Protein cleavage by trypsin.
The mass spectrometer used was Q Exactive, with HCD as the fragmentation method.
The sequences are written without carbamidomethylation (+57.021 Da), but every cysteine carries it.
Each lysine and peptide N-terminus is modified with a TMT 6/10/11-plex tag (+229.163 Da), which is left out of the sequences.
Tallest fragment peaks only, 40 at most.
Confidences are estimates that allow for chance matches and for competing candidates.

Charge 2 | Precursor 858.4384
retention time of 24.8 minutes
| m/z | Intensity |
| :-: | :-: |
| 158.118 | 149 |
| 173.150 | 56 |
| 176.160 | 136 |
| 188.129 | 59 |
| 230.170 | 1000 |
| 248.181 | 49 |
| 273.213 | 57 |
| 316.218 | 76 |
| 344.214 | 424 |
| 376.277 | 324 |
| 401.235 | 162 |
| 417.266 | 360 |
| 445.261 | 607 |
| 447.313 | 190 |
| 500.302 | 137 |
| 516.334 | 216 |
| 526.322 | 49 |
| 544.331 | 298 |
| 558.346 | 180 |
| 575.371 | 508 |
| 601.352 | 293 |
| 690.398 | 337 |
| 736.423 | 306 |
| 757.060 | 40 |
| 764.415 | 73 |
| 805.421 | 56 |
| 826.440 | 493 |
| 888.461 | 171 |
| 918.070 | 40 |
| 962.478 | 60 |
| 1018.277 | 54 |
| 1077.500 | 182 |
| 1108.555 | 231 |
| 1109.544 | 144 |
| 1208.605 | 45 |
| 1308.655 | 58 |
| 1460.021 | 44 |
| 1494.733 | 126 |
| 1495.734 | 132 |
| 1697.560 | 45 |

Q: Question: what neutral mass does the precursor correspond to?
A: It is 1714.862 Da, since (m/z − 1.00728) × 2 gives that value.

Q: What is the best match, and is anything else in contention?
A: NTVGYM(ox)DDQAK, firm, 99%

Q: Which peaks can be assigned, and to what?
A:
230.170,intact tag
445.261,b2
575.371,y3
826.440,precursor-CH4SO++
344.214,b1
417.266,a2
690.398,y4
376.277,y1
736.423,a5
544.331,b3
601.352,b4
1108.555,y8-CH4SO
516.334,a3
447.313,y2
1077.500,b8-CH4SO
558.346,y3-NH3
888.461,y6-CH4SO
316.218,a1
764.415,b5
962.478,b7-CH4SO
805.421,y5
526.322,b3-H2O

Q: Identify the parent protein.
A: Collagen alpha-2(V) chain (Col5a2, Q3U962), residues 1405 to 1415.